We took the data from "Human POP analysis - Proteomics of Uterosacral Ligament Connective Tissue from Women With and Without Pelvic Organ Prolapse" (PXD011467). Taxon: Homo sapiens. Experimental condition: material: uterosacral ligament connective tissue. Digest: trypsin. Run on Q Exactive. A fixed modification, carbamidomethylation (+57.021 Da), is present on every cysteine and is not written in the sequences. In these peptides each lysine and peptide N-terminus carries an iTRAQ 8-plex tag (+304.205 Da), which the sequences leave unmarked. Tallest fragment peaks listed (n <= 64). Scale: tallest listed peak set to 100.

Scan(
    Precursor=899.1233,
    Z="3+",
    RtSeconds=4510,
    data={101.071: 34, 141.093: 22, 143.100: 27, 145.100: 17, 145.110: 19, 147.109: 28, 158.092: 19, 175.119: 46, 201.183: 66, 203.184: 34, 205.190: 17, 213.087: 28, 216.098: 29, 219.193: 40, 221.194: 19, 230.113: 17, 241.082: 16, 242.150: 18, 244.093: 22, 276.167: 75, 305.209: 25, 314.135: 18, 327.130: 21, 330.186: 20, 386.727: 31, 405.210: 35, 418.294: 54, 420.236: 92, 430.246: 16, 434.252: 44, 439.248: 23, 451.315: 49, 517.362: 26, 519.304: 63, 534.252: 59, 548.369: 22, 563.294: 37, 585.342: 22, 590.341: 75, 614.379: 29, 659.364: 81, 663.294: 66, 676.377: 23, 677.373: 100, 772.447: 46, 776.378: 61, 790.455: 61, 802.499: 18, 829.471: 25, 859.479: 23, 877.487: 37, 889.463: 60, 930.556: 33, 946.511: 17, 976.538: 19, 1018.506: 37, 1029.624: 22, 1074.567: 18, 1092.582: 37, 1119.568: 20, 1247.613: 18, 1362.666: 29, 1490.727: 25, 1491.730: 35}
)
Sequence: DVASLSSQLQDTQELLQ[+0.9840]EETR 99%
Bond coverage: 16 of 20; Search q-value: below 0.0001; Order taken from the database: S7-Q8, L9-D11, T12-Q13
Identified fragments:
- 175.12: y1
- 276.17: y2
- 405.21: y3
- 534.25: y4
- 663.29: y5
- 776.38: y6
- 889.46: y7
- 1018.51: y8
- 1247.61: y10
- 420.24: b1
- 519.30: b2
- 590.34: b3
- 677.37: b4
- 790.46: b5
- 877.49: b6
- 1092.58: b8
- 158.09: y1-NH3
- 659.36: b4-H2O
- 772.45: b5-H2O
- 859.48: b6-H2O
- 946.51: b7-H2O
- 1074.57: b8-H2O
- 216.10: int. SQ
- 230.11: int. TQ
- 242.15: int. QL
- 244.09: int. QD
- 101.07: imm(Q)